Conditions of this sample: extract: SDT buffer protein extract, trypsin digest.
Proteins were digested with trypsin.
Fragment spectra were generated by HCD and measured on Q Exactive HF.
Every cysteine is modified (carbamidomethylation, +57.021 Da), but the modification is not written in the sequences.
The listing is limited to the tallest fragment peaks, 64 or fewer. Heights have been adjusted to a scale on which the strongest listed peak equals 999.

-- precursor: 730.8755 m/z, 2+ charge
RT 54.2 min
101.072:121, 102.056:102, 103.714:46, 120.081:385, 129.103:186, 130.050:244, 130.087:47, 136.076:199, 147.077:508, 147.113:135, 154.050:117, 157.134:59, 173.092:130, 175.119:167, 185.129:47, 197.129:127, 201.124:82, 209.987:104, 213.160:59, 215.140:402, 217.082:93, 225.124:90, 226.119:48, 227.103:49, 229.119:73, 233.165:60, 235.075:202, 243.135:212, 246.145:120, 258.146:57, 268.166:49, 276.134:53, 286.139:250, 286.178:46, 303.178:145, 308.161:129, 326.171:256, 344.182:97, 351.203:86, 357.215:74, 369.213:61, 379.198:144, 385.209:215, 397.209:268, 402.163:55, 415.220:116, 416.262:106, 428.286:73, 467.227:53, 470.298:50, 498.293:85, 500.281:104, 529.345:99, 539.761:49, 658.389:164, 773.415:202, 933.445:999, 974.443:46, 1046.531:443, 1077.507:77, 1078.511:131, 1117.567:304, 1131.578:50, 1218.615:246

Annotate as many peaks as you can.
175.119: y1 +R, 303.178: y2 +Q, 416.262: y3 +I, 529.345: y4 +L, 658.389: y5 +E, 773.415: y6 +D, 933.445: y7 +C, 467.227: y7++, 1046.531: y8 +I, 1117.567: y9 +A, 1218.615: y10 +T, 243.135: b2 +EL, 344.182: b3 +T, 415.220: b4 +A, 225.124: b2-H2O, 326.171: b3-H2O, 397.209: b4-H2O, 102.056: a1, 215.140: a2, 157.134: int. AI-CO, 173.092: int. TA, 185.129: int. AI, 268.166: int. LTA-H2O, 286.178: int. LTA, 101.072: imm Q

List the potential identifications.
ELTAICDELIQR
Estimated confidence: near certain

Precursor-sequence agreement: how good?
A theoretical m/z of 730.8743 puts the error at +1.6 ppm.

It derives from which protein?
Transforming acidic coiled-coil-containing protein 3-like (LOC116291270, A0A6P8HD01, Actinia tenebrosa), residues 849 to 860.

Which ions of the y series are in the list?
y1, y2, y3, y4, y5, y6, y7, y8, y9 and y10.

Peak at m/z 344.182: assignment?
Peak at m/z 344.182, assigned b3: the first 3 residues (ELT), charge 1+.